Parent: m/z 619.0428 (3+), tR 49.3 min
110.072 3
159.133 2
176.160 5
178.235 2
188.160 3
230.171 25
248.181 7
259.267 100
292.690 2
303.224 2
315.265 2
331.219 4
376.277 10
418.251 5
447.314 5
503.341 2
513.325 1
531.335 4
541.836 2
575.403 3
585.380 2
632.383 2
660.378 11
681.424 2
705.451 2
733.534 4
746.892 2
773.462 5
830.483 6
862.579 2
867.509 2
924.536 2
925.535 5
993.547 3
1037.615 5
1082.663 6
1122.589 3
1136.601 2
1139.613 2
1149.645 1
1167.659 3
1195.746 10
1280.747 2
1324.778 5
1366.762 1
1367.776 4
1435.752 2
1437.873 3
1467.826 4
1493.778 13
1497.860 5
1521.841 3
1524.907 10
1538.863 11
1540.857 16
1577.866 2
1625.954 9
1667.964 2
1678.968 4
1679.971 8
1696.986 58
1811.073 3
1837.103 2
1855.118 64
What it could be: {"[TMT6plex]-TSLELGYEK[TMT6plex]K[TMT6plex]": 0.99}
Molecular formula: C76[13C]12H146N15[15N]3O24 | Theoretical neutral mass: 1854.1071 Da | Precursor mass error: -0.3 ppm | Share of listed intensity explained: 38% | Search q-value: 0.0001 | Taxon: Bacillus subtilis
Peaks accounted for:
230.171	intact tag
303.224	a1
331.219	b1
376.277	y1
418.251	b2
503.341	a3
513.325	y4^2
531.335	b3
541.836	y5^2
632.383	a4
660.378	b4
733.534	y2
773.462	b5
830.483	b6
862.579	y3
993.547	b7
1082.663	y5
1122.589	b8
1195.746	y6
1324.778	y7
1437.873	y8
1524.907	y9
1855.118	precursor

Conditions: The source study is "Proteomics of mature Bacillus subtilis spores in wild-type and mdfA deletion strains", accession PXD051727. Sample source (organism): Bacillus subtilis PY79. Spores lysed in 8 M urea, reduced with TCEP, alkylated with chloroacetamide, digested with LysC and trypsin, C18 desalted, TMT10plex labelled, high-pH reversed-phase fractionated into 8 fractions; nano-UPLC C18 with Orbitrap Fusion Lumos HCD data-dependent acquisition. The sample: strain: PY79; material: mature spores; extract: high pH reversed-phase peptide fraction; fraction: 5. For digestion, trypsin was used.